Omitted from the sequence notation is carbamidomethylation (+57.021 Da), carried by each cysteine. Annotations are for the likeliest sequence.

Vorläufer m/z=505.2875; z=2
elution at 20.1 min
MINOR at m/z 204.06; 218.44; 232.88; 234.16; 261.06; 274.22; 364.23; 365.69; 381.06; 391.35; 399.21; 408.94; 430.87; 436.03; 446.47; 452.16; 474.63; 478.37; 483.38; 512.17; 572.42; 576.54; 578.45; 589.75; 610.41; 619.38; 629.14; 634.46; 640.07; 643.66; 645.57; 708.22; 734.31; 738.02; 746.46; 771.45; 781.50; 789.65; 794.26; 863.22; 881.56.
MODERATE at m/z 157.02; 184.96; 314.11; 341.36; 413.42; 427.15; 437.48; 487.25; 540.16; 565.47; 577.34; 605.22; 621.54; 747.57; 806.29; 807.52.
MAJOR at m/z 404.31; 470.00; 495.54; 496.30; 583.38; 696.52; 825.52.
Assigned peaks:
y2+ +GK	204.06
y3+ +H	341.36
y4+ +E	470.00
y5+ +L	583.38
y6+ +I	696.52
y7+ +E	825.52
y7++	413.42
b2+ +AL	184.96
b3+ +E	314.11
b4+ +I	427.15
b5+ +L	540.16
b7+ +EH	806.29
b8+ +G	863.22
y4-H2O+	452.16
a2+	157.02
a4+	399.21
parent-H2O++	496.30
Putative IDs:
- ALEILEHGK, secure, 99%
Mods: none; Chemical formula: C45H76N12O14; Precursor error: +0.1 ppm; Intensity explained: 51%; Bonds covered: 7 of 8; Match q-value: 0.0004; Taxon: Acetobacterium wieringae; Neutral mass: 1008.560 Da; Order not fixed by the main ion series: A1-L2

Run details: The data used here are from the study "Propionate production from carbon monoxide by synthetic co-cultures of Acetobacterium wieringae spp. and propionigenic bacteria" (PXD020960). Species listed for the study: Acetobacterium wieringae and Anaerotignum neopropionicum DSM 3847. Proteins were proteolysed with trypsin. Recorded with CID fragmentation (instrument: LTQ Orbitrap). Fragment m/z values are accurate only to about 0.5.